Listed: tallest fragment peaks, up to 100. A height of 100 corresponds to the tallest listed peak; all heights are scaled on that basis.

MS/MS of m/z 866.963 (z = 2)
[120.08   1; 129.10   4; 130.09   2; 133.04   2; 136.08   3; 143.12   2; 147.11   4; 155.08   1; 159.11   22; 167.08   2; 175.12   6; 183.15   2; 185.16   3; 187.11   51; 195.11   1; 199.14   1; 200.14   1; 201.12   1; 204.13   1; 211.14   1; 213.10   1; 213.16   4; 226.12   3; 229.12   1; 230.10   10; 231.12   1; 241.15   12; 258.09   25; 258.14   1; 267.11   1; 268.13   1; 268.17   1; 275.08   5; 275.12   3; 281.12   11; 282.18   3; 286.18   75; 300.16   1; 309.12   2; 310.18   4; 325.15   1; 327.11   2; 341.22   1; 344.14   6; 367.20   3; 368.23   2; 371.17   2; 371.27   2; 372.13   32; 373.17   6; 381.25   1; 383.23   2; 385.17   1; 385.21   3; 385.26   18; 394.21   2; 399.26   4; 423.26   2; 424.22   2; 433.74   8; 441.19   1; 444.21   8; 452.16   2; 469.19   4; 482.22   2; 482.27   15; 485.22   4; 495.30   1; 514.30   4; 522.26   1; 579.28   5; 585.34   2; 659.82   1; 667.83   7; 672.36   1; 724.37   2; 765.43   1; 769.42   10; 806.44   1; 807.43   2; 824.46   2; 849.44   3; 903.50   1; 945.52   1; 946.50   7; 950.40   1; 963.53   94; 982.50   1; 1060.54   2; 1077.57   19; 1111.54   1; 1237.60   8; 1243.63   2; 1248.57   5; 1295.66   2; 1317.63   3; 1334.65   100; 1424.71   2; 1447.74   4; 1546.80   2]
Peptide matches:
#1 SVVLPC(cam)NPPPSAEPLR (99%)
Mods: carbamidomethylation on C6
Molecular formula: C76H125N21O23S
Intensity explained: 81%
Backbone bonds with an ion: 13 of 15
Protein match: Neural cell adhesion molecule L1 (L1CAM, P32004)
Species: Homo sapiens
Peak annotations: 133.04 is imm. C(cam), 159.11 is a2, 175.12 is y1, 183.15 is int. LP-28, 185.16 is int. VL-28, 187.11 is b2, 195.11 is int. PP, 199.14 is int. VV, 211.14 is int. LP, 213.16 is int. VL, 230.10 is int. PC(cam)-28, 258.09 is int. PC(cam), 268.17 is b3-18, 275.08 is int. C(cam)N, 286.18 is b3, 368.23 is y3-17, 371.17 is int. LPC(cam), 371.27 is a4, 372.13 is int. PC(cam)N, 381.25 is b4-18, 385.17 is int. PSAE, 385.26 is y3, 399.26 is b4, 433.74 is y8^2, 469.19 is int. PC(cam)NP, 482.22 is int. PPSAE, 482.27 is y9^2, 485.22 is int. LPC(cam)N, 514.30 is y4, 579.28 is int. PPPSAE, 585.34 is y5, 667.83 is y12^2, 672.36 is y6, 724.37 is y13^2, 769.42 is y7, 945.52 is y9-18, 946.50 is y9-17, 963.53 is y9, 1060.54 is y10-17, 1077.57 is y10, 1237.60 is y11, 1317.63 is y12-17, 1334.65 is y12, 1447.74 is y13, 1546.80 is y14

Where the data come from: Sample from Homo sapiens. For these spectra the fragmentation method was HCD.